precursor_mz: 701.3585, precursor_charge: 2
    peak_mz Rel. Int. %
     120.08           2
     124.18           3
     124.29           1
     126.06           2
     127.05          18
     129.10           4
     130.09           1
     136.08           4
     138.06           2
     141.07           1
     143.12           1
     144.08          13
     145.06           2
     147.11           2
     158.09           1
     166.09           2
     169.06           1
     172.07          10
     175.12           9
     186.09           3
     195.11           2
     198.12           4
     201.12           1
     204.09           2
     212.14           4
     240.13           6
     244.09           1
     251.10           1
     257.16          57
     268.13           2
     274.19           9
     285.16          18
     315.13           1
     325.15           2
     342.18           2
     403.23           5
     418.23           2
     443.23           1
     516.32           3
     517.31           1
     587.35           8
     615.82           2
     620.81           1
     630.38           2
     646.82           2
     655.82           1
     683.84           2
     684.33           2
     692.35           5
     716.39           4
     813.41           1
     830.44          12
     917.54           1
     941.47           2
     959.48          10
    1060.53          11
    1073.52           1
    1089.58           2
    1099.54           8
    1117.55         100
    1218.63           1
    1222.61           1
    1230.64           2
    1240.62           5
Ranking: {"(+57.02)-NIGTENEALEVR": "more likely than not, 80%"}
Measured neutral mass: 1400.702 Da
Ions assigned:
m/z 144.08: a1
m/z 158.09: y1-NH3
m/z 172.07: b1
m/z 175.12: y1
m/z 244.09: EN internal
m/z 257.16: a2
m/z 268.13: b2-NH3
m/z 274.19: y2
m/z 285.16: b2
m/z 315.13: NEA internal
m/z 325.15: b3-NH3
m/z 342.18: b3
m/z 403.23: y3
m/z 443.23: b4
m/z 516.32: y4
m/z 587.35: y5
m/z 615.82: y11++
m/z 692.35: precursor-H2O++
m/z 716.39: y6
m/z 813.41: y7-NH3
m/z 830.44: y7
m/z 941.47: y8-H2O
m/z 959.48: y8
m/z 1060.53: y9
m/z 1099.54: y10-H2O
m/z 1117.55: y10
m/z 1230.64: y11

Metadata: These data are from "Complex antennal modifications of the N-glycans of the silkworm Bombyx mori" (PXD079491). The biological source of the sample is Bombyx mori. Experimental condition: extract: HILIC glycopeptide enrichment, trypsin in-solution digest. The proteins were cleaved with trypsin. Instrument used: Q Exactive HF. Fragmentation used: HCD.